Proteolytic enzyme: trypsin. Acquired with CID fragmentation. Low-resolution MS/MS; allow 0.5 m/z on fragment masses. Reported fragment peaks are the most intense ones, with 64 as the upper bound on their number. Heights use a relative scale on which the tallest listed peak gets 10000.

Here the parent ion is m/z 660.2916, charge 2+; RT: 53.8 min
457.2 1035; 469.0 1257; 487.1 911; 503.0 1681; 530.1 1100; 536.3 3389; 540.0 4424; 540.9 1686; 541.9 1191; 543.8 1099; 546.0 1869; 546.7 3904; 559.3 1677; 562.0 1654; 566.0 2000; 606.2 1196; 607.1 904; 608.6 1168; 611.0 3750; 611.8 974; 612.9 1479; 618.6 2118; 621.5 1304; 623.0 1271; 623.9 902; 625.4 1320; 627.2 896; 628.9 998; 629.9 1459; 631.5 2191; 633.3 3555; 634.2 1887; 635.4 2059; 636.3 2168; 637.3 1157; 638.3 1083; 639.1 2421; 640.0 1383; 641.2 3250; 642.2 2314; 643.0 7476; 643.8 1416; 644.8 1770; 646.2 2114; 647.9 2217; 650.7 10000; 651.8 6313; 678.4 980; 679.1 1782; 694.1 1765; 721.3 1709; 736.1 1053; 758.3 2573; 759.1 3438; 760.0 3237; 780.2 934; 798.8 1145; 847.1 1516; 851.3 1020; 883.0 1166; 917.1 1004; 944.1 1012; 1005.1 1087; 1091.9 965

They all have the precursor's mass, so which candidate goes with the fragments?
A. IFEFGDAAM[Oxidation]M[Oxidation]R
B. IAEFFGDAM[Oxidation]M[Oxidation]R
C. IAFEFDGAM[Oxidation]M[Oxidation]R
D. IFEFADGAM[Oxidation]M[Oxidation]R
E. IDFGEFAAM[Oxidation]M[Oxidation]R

Answer: E
Matched b and y ions by option: 6 for A, 5 for B, 5 for C, 6 for D and 10 for E.

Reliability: 0.99
Interpreted peaks:
469.0 y3
540.0 y4
611.0 y5
758.3 y6
944.1 y8
546.7 y9^2+
562.0 b5
780.2 b7
851.3 b8
540.9 y4 M+1